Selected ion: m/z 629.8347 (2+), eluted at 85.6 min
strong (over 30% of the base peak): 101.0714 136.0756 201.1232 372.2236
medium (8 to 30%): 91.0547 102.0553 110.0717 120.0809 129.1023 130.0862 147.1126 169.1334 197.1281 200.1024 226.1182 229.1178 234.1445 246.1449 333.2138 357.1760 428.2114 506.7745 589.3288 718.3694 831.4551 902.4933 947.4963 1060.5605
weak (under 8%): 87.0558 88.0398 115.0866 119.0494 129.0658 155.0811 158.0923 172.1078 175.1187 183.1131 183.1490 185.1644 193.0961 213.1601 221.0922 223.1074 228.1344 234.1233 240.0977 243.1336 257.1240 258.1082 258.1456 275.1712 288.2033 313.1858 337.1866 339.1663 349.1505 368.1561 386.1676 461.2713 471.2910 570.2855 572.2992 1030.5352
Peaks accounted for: [(147.11, "y1"), (234.14, "y2"), (333.21, "y3"), (461.27, "y4"), (589.33, "y5"), (718.37, "y6"), (831.46, "y7"), (902.49, "y8"), (229.12, "b2"), (357.18, "b3"), (428.21, "b4"), (129.10, "y1-H2O"), (130.09, "y1-NH3"), (572.30, "y5-NH3"), (506.77, "y9-H2O++"), (339.17, "b3-H2O"), (88.04, "a1"), (201.12, "a2"), (313.19, "internal-LQA"), (368.16, "internal-EQQ-H2O"), (386.17, "internal-EQQ"), (101.07, "imm Q"), (102.06, "imm E")]
Proposed sequence: DLQALEQQVSK, probability 99%
PTMs: none
Formula: C53H91N15O20
Theoretical neutral mass: 1257.6565 Da
Precursor mass error: -1.3 ppm
Intensity explained: 49%
Precursor neutral mass: 1257.655 Da

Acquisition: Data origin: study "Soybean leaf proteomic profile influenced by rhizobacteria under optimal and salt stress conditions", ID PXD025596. Species sampled: Glycine max. Sample details: material: leaf; setting: growth chamber, vermiculite; time: 28 days after planting. Protease for the digest: trypsin. Instrument = Q Exactive HF.